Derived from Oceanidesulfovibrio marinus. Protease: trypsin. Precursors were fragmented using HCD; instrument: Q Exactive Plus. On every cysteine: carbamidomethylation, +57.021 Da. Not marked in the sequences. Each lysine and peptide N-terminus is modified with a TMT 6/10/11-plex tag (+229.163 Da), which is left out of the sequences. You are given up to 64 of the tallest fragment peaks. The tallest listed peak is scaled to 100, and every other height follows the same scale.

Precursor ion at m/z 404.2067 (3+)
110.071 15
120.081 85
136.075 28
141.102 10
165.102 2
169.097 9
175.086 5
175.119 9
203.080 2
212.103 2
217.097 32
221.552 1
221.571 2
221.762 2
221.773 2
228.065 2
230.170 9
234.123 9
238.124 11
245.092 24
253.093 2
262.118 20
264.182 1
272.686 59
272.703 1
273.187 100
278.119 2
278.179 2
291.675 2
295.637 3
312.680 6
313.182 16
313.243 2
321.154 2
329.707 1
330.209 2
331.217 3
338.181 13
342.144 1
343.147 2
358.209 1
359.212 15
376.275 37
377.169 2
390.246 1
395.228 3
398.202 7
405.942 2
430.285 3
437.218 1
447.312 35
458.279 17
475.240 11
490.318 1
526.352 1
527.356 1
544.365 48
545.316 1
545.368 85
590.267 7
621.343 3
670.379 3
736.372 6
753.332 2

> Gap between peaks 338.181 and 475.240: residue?
The step is 137.059; histidine (H) has residue mass 137.059 and matches it.

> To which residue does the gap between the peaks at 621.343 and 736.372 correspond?
Gap 115.029: aspartate (D), residue mass 115.027.

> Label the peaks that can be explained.
y1 = 175.119; y2 = 338.181; y3 = 475.240; y3++ = 238.124; y4 = 590.267; y4++ = 295.637; y5 = 753.332; y5++ = 377.169; b1 = 359.212; b2 = 458.279; b3 = 621.343; b4 = 736.372; b5++ = 437.218; y2-NH3 = 321.154; a1 = 331.217; a2 = 430.285; precursor-H2O+++ = 398.202; immonium H = 110.071; immonium Y = 136.075; cleaved tag = 230.170

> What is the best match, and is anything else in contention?
1. EVYDHYR [high]

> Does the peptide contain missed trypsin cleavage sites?
Missed sites: 0.

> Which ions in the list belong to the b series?
b1, b2, b3, b4 and b5.

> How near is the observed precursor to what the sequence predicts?
With a calculated m/z of 404.2067, the error comes to +0.1 ppm.